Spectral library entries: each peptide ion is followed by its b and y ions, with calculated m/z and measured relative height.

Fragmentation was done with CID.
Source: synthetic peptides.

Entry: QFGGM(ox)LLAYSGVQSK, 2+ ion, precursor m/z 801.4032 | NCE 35
362.203, 6 [y(3)]
518.293, 17 [y(5)]
605.325, 56 [y(6)]
606.818, 14 [y(11)++]
650.297, 6 [b(6)]
737.374, 6 [y(14)++]
763.381, 14 [b(7)]
768.389, 69 [y(7)]
834.418, 6 [b(8)]
839.426, 100 [y(8)]
952.510, 39 [y(9)]
997.481, 8 [b(9)]
1065.594, 19 [y(10)]
1084.513, 3 [b(10)]
1240.603, 6 [b(12)]
1269.651, 3 [y(12)]
1326.672, 14 [y(13)]
1368.662, 3 [b(13)]

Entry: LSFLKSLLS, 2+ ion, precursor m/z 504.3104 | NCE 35
201.123, 40 [b(2)]
219.134, 13 [y(2)]
330.718, 4 [y(6)++]
348.192, 16 [b(3)]
395.247, 8 [b(7)++]
404.252, 33 [y(7)++]
419.250, 6 [y(4)]
447.768, 2 [y(8)++]
451.789, 49 [b(8)++]
461.276, 32 [b(4)]
547.345, 43 [y(5)]
589.371, 12 [b(5)]
660.429, 43 [y(6)]
676.403, 3 [b(6)]
789.487, 49 [b(7)]
807.497, 100 [y(7)]
894.529, 17 [y(8)]
902.571, 85 [b(8)]

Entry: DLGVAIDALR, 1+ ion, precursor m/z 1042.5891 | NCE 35
359.240, 14 [y(3)]
456.245, 2 [b(5)]
569.329, 1 [b(6)]
658.388, 2 [y(6)]
755.393, 4 [b(8)]
814.478, 4 [y(8)]
868.477, 1 [b(9)]
927.562, 100 [y(9)]

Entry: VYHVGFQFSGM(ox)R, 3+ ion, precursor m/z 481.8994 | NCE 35
175.119, 2 [y(1)]
233.608, 10 [y(4)++]
263.139, 2 [b(2)]
307.142, 23 [y(5)++]
322.154, 3 [y(2)]
352.182, 5 [b(6)++]
371.171, 10 [y(6)++]
379.176, 53 [y(3)]
400.198, 7 [b(3)]
416.211, 75 [b(7)++]
444.705, 5 [y(7)++]
466.208, 67 [y(4)]
473.216, 5 [y(8)++]
489.745, 18 [b(8)++]
499.266, 8 [b(4)]
522.750, 6 [y(9)++]
533.261, 27 [b(9)++]
556.288, 4 [b(5)]
561.772, 2 [b(10)++]
591.280, 6 [y(10)++]
613.276, 100 [y(5)]
635.290, 3 [b(11)++]
672.811, 14 [y(11)++]
703.356, 15 [b(6)]
741.335, 2 [y(6)]
831.415, 26 [b(7)]
978.483, 4 [b(8)]

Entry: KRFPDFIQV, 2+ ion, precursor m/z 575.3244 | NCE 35
246.145, 18 [y(2)]
285.203, 5 [b(2)]
359.229, 4 [y(3)]
396.214, 5 [b(6)++]
432.272, 7 [b(3)]
452.756, 25 [b(7)++]
506.297, 12 [y(4)]
511.277, 1 [y(8)++]
516.785, 100 [b(8)++]
529.325, 3 [b(4)]
644.352, 58 [b(5)]
718.377, 4 [y(6)]
791.420, 20 [b(6)]
865.445, 8 [y(7)]
904.504, 87 [b(7)]
1021.547, 5 [y(8)]
1032.562, 3 [b(8)]

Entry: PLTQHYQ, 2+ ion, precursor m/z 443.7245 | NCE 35
147.076, 19 [y(1)]
211.144, 26 [b(2)]
289.158, 3 [b(5)++]
310.140, 28 [y(2)]
312.192, 6 [b(3)]
338.656, 3 [y(5)++]
370.690, 65 [b(6)++]
395.198, 1 [y(6)++]
447.199, 3 [y(3)]
575.257, 6 [y(4)]
577.309, 26 [b(5)]
676.305, 100 [y(5)]
740.373, 31 [b(6)]
789.389, 14 [y(6)]

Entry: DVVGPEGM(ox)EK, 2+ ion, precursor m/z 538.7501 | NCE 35
215.103, 23 [b(2)]
276.155, 1 [y(2)]
314.171, 19 [b(3)]
353.657, 5 [y(6)++]
371.193, 11 [b(4)]
382.168, 3 [y(7)++]
423.191, 1 [y(3)]
431.702, 100 [y(8)++]
480.212, 4 [y(4)]
481.237, 3 [y(9)++]
597.288, 2 [b(6)]
706.308, 22 [y(6)]
763.329, 66 [y(7)]
862.398, 19 [y(8)]

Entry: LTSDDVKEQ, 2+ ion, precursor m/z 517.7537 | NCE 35
215.139, 28 [b(2)]
252.145, 9 [y(4)++]
276.119, 4 [y(2)]
404.214, 23 [y(3)]
410.688, 9 [y(7)++]
417.198, 9 [b(4)]
444.719, 3 [b(8)++]
461.212, 15 [y(8)++]
503.282, 19 [y(4)]
532.225, 6 [b(5)]
618.309, 14 [y(5)]
631.293, 9 [b(6)]
733.336, 12 [y(6)]
759.388, 3 [b(7)]
820.368, 100 [y(7)]
888.431, 9 [b(8)]
921.416, 6 [y(8)]

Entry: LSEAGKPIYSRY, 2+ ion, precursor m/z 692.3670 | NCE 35
330.166, 2 [b(3)]
338.182, 1 [y(2)]
401.203, 4 [b(4)]
425.214, 4 [y(3)]
458.225, 5 [b(5)]
463.758, 4 [y(7)++]
492.269, 2 [y(8)++]
527.788, 8 [y(9)++]
586.320, 7 [b(6)]
588.278, 10 [y(4)]
592.309, 15 [y(10)++]
601.830, 17 [b(11)++]
635.825, 15 [y(11)++]
683.372, 20 [b(7)]
701.362, 2 [y(5)]
796.456, 2 [b(8)]
798.414, 100 [y(6)]
926.509, 5 [y(7)]
959.520, 3 [b(9)]
983.531, 13 [y(8)]
1054.568, 5 [y(9)]
1183.611, 2 [y(10)]

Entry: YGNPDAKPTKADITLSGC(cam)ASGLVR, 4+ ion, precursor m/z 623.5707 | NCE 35
221.092, 1 [b(2)]
266.166, 6 [y(5)++]
274.187, 9 [y(2)]
301.685, 6 [y(6)++]
335.135, 8 [b(3)]
358.186, 2 [b(10)+++]
373.677, 5 [b(7)++]
381.700, 14 [y(7)++]
387.271, 10 [y(3)]
410.211, 14 [y(8)++]
420.207, 2 [b(12)+++]
422.203, 2 [b(8)++]
432.188, 2 [b(4)]
444.293, 71 [y(4)]
453.727, 20 [y(9)++]
457.902, 3 [b(13)+++]
472.727, 2 [b(9)++]
491.584, 7 [b(14)+++]
510.269, 10 [y(10)++]
516.612, 2 [y(15)+++]
529.279, 19 [b(15)+++]
531.325, 93 [y(5)]
536.775, 4 [b(10)++]
547.215, 13 [b(5)]
550.294, 6 [y(16)+++]
558.290, 40 [b(16)+++]
560.793, 5 [y(11)++]
577.297, 21 [b(17)+++]
582.645, 3 [y(17)+++]
602.362, 77 [y(6)]
617.335, 2 [y(12)++]
629.807, 2 [b(12)++]
630.640, 11 [b(18)+++]
649.023, 16 [y(19)+++]
654.319, 50 [b(19)+++]
674.848, 5 [y(13)++]
683.330, 100 [b(20)+++]
686.349, 8 [b(13)++]
687.365, 7 [y(20)+++]
702.337, 10 [b(21)+++]
710.367, 6 [y(14)++]
719.716, 8 [y(21)+++]
736.873, 27 [b(14)++]
740.032, 36 [b(22)+++]
746.347, 7 [b(7)]
757.730, 9 [y(22)+++]
762.393, 30 [y(7)]
773.055, 31 [b(23)+++]
774.414, 28 [y(15)++]
776.737, 7 [y(23)+++]
793.415, 83 [b(15)++]
819.414, 30 [y(8)]
824.938, 4 [y(16)++]
836.931, 59 [b(16)++]
843.400, 8 [b(8)]
865.441, 35 [b(17)++]
873.464, 4 [y(17)++]
906.446, 13 [y(9)]
937.512, 2 [y(18)++]
944.447, 2 [b(9)]
945.457, 39 [b(18)++]
973.030, 1 [y(19)++]
980.975, 26 [b(19)++]
1019.530, 2 [y(10)]
1024.491, 1 [b(20)++]
1053.002, 9 [b(21)++]
1109.544, 6 [b(22)++]

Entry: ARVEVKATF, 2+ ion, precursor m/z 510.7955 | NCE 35
166.086, 14 [y(1)]
228.146, 6 [b(2)]
267.134, 47 [y(2)]
283.171, 4 [y(5)++]
327.214, 3 [b(3)]
338.171, 5 [y(3)]
342.214, 4 [b(6)++]
347.692, 2 [y(6)++]
377.732, 36 [b(7)++]
397.226, 3 [y(7)++]
428.256, 100 [b(8)++]
456.257, 41 [b(4)]
466.266, 18 [y(4)]
475.277, 2 [y(8)++]
555.325, 59 [b(5)]
565.334, 20 [y(5)]
683.420, 89 [b(6)]
694.377, 2 [y(6)]
754.457, 65 [b(7)]
793.445, 7 [y(7)]
855.505, 4 [b(8)]

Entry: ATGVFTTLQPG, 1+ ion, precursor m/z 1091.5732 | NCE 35
616.330, 1 [y(6)]
678.346, 3 [b(7)]
763.398, 3 [y(7)]
791.430, 16 [b(8)]
919.488, 100 [y(9)]
1016.541, 2 [b(10)]

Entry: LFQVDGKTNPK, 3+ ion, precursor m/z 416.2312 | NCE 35
261.160, 14 [b(2)]
322.690, 35 [y(6)++]
380.203, 3 [y(7)++]
389.218, 3 [b(3)]
394.719, 1 [b(7)++]
429.738, 8 [y(8)++]
459.256, 1 [y(4)]
493.767, 100 [y(9)++]
567.301, 29 [y(10)++]
603.314, 7 [b(5)]